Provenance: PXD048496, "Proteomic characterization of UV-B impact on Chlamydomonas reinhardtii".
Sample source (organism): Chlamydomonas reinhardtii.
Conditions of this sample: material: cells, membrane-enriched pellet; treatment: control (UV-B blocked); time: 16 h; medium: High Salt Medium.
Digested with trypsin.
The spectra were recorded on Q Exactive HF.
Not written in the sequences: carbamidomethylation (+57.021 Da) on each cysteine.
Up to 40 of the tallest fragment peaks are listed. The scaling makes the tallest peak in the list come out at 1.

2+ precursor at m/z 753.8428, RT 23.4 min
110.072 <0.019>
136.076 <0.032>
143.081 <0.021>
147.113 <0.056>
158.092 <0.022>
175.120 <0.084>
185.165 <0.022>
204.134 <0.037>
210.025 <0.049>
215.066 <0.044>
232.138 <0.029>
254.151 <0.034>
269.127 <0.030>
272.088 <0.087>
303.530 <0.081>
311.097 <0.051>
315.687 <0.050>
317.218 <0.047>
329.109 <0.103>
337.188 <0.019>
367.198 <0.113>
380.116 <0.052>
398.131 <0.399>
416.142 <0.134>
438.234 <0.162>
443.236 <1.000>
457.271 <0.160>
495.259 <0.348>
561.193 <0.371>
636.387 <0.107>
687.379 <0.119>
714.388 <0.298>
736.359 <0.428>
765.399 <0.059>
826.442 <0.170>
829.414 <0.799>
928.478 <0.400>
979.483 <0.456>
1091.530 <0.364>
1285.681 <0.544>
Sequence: (fo)-DAGGSYVDATVPGNR, medium
Measured neutral mass: 1505.671 Da
Annotated peaks: Y immonium = 136.08; y1-NH3+ = 158.09; y1+ = 175.12; b2+ = 215.07; int(VPG) = 254.15; int(PGN) = 269.13; b3+ = 272.09; b4-H2O+ = 311.10; b4+ = 329.11; b5-H2O+ = 398.13; b5+ = 416.14; y4+ = 443.24; b6-H2O+ = 561.19; y7+ = 714.39; y8+ = 829.41; y9+ = 928.48